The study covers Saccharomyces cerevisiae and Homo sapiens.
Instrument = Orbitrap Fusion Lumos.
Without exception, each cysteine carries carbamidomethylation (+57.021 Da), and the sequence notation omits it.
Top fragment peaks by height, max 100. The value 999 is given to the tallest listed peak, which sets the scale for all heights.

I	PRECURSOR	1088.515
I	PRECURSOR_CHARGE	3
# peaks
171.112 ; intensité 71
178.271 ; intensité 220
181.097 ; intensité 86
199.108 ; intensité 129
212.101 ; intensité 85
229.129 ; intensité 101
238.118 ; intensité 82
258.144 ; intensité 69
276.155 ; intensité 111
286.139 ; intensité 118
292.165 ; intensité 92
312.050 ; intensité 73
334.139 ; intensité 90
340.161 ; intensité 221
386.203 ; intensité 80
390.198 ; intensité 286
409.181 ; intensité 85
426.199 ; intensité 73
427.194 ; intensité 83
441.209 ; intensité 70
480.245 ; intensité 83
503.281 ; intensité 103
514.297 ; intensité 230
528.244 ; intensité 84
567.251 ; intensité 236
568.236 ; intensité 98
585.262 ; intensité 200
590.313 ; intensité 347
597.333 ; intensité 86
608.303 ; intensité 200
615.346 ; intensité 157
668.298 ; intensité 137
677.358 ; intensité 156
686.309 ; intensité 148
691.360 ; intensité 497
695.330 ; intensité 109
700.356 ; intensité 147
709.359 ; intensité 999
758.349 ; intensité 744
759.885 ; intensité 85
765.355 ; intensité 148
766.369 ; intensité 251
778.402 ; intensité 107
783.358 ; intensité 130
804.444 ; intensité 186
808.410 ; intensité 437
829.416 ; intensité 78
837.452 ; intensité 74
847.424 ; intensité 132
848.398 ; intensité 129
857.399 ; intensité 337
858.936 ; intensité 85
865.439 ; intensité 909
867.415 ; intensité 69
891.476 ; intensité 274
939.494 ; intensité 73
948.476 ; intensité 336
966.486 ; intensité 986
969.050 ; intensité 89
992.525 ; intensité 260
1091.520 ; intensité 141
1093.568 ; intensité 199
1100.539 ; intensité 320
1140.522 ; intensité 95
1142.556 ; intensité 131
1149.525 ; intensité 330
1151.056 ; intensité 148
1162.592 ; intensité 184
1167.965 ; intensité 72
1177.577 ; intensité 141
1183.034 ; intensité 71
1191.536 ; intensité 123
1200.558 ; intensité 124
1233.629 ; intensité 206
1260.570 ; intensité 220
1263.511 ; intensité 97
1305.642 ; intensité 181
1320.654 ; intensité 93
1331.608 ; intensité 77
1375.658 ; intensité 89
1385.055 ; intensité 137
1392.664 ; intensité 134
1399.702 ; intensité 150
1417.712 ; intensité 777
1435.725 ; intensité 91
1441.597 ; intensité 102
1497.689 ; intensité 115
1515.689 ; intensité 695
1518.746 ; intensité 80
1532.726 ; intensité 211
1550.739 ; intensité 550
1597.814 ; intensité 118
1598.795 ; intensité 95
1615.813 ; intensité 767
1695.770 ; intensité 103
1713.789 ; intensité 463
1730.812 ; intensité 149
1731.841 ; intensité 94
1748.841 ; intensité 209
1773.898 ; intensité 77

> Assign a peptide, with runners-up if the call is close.
STYKQSAVTPNQSGTPTPSAS[Phospho]TTSLTSLNEK
Match probability: 0.95

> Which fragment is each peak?
171.112 internal AV, 181.097 internal TP-H2O, 199.108 internal TP, 212.101 internal PN, 258.144 y2-H2O, 276.155 y2, 286.139 internal TPS, 292.165 internal YK, 334.139 b3-H2O, 340.161 internal PNQ, 386.203 internal QSAV, 390.198 y3, 427.194 internal PNQS, 441.209 internal TPNQ, 480.245 b4, 503.281 y4, 585.262 internal PNQSGT, 590.313 y5, 608.303 b5, 691.360 y6, 695.330 b6, 709.359 y14-H3PO4^2, 758.349 y14^2, 759.885 y15-H3PO4^2, 766.369 b7, 804.444 y7, 808.410 y16-H3PO4^2, 837.452 a8, 847.424 b8-H2O, 857.399 y16^2, 858.936 y17-H3PO4^2, 865.439 b8, 891.476 y8, 948.476 b9-H2O, 966.486 b9, 992.525 y9, 1093.568 y10, 1100.539 y22-H3PO4^2, 1140.522 y22-H2O^2, 1149.525 y22^2, 1151.056 y23-H3PO4^2, 1162.592 y11-H3PO4, 1177.577 b11, 1191.536 y23-NH3^2, 1233.629 y12-H3PO4, 1260.570 y11, 1305.642 b12, 1320.654 y13-H3PO4, 1331.608 y12, 1392.664 b13, 1417.712 y14-H3PO4, 1497.689 y14-H2O, 1515.689 y14, 1532.726 b15-H2O, 1550.739 b15, 1615.813 y16-H3PO4, 1695.770 y16-H2O, 1713.789 y16, 1748.841 b17